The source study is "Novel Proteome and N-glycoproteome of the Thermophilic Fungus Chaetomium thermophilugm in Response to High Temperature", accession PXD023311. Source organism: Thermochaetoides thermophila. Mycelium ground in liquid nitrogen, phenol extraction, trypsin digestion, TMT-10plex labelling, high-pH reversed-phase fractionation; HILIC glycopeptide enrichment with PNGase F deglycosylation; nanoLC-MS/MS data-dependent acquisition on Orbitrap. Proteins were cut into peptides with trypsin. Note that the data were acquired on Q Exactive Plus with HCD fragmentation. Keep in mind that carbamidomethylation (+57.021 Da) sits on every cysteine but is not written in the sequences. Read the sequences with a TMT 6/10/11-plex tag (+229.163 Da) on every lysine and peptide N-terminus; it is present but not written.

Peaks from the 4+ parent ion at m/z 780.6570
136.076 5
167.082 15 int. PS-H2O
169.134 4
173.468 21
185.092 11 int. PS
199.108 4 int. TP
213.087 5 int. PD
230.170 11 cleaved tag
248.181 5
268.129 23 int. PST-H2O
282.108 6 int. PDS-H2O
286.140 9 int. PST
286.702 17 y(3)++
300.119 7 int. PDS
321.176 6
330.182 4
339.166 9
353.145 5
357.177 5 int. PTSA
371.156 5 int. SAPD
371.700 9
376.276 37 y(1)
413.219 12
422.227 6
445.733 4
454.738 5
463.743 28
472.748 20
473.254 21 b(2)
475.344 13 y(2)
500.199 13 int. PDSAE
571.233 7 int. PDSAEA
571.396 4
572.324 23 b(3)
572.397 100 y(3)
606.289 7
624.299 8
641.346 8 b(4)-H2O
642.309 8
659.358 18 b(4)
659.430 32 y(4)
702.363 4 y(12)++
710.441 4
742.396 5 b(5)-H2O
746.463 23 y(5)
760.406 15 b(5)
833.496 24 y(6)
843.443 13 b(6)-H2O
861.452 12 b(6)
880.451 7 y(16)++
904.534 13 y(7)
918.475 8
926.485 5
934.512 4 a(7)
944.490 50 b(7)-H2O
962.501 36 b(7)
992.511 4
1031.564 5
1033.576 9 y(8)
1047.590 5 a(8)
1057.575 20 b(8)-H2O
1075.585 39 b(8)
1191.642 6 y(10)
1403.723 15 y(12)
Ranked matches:
  DQVSTTTLPSTPTSAPDSAEASSSPVK (high)
Mods: only the fixed ones | Monoisotopic mass: 3118.5923 Da | Intensity explained: 78% | Cleavages seen: 18 of 26 | Protein: Uncharacterized protein (CTHT_0019920, G0S371) | Location: 244-270 | Order taken from the database: D1-Q2, P9-T11, P12-A15, P16-D17, S18-A19